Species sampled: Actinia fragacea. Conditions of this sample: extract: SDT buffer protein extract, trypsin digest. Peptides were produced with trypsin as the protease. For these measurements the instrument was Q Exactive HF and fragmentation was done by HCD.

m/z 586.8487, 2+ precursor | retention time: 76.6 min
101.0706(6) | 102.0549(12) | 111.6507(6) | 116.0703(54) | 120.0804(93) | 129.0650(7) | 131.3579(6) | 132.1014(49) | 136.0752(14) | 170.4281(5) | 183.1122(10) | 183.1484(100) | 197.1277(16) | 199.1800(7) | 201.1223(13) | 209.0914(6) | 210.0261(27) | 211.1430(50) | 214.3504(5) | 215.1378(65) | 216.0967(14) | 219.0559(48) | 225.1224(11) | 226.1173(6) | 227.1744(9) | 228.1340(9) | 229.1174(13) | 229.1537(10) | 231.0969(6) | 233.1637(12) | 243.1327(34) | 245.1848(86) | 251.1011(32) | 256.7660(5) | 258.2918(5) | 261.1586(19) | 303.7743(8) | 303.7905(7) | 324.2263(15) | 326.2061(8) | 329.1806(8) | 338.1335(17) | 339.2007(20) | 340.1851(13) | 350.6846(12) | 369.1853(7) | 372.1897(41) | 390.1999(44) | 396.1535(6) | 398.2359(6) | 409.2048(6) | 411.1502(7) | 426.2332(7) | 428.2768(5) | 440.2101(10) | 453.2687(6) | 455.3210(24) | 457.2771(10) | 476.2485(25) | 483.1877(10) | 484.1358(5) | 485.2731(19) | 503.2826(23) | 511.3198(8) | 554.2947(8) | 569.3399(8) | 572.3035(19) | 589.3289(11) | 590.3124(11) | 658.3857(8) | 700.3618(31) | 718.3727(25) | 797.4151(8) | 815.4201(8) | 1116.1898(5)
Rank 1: EIFLSQPILL
Est. probability: 0.99
Not ruled out: none close
Modified residues: none
Calculated mass: 1171.6853 Da
Error: -2.1 ppm
Share of listed intensity explained: 66%
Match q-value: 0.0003
Protein: Serine/threonine-protein phosphatase (LOC116287876, A0A6P8HCM8)
Residues: 44-53
Residues the ladder does not order: E1-I2
What each peak is:
y1+ 132.1014
y2+ 245.1848
y4+ 455.3210
b2+ 243.1327
b3+ 390.1999
b4+ 503.2826
b5+ 590.3124
b6+ 718.3727
b7+ 815.4201
y2-H2O+ 227.1744
b2-H2O+ 225.1224
b3-H2O+ 372.1897
b4-H2O+ 485.2731
b5-H2O+ 572.3035
b6-H2O+ 700.3618
b7-H2O+ 797.4151
a1+ 102.0549
a2+ 215.1378
int. LS-H2O 183.1122
int. PI-CO 183.1484
int. LS 201.1223
int. PI 211.1430
int. SQ 216.0967
int. QP 226.1173
int. IF-CO 233.1637
int. IF 261.1586
int. PIL 324.2263
int. LSQ 329.1806
int. QPI 339.2007
int. LSQP 426.2332
int. FLSQ 476.2485
Imm-Q 101.0706
Imm-F 120.0804